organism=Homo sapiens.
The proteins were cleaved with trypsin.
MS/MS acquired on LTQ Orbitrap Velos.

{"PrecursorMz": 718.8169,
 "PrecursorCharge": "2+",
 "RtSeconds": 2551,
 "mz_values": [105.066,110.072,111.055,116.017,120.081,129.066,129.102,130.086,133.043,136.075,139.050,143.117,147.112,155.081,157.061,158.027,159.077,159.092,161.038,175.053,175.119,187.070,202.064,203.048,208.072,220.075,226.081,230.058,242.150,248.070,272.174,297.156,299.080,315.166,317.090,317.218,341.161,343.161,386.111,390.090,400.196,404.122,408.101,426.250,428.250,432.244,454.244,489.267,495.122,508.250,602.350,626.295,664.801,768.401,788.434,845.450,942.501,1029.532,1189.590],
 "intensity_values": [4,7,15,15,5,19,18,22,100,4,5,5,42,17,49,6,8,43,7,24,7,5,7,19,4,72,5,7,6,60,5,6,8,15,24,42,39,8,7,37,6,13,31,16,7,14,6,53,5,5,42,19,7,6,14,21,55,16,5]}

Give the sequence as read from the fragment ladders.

From precursor m/z 718.8169 and charge 2+, the neutral mass comes to 1435.619 Da.

y series, reading in from the C-terminus, initial value water plus a proton (19.018):
y1 147.112: +128.094 = K
y3 317.218: +170.106 = a gap that may be A + V, or G + L/I (this step gives no order)
y4 432.244: +115.026 = D
y5 489.267: +57.023 = G
y6 602.350: +113.083 = L/I
y7 788.434: +186.084 = W
y8 845.450: +57.016 = G
y9 942.501: +97.051 = P
y10 1029.532: +87.031 = S
From: last y ion; to: whole peptide (MH+); difference: 407.09 = an unread stretch

b-ion series, N-terminus onward, starting at 1.007 (a proton):
b2 248.070: +247.063 = a gap that may be C(+57.02) + S (this step gives no order)
b3 408.101: +160.031 = C(+57.02)

These singly charged ions give only part of the sequence: (247.063 Da)C[Carbamidomethyl]SPGWLGD(170.106 Da)K. Each L may be isoleucine.

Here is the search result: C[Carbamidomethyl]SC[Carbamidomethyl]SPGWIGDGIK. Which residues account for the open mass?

247.063 = C[Carbamidomethyl]S (calculated 247.063)
170.106 = GI (calculated 170.106)
The whole peptide comes to 1435.622 Da, against 1435.619 measured.

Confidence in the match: 99%
Assignments: 129.102: y_1-H2O, 130.086: y_1-NH3, 133.043: a_1, 147.112: y_1, 155.081: internal PG, 159.092: imm W, 220.075: a_2, 230.058: b_2-H2O, 248.070: b_2, 317.218: y_3, 341.161: internal PGW, 343.161: internal IGDG, 390.090: b_3-H2O, 408.101: b_3, 432.244: y_4, 454.244: internal PGWI, 489.267: y_5, 602.350: y_6, 626.295: internal PGWIGD, 788.434: y_7, 845.450: y_8, 942.501: y_9, 1029.532: y_10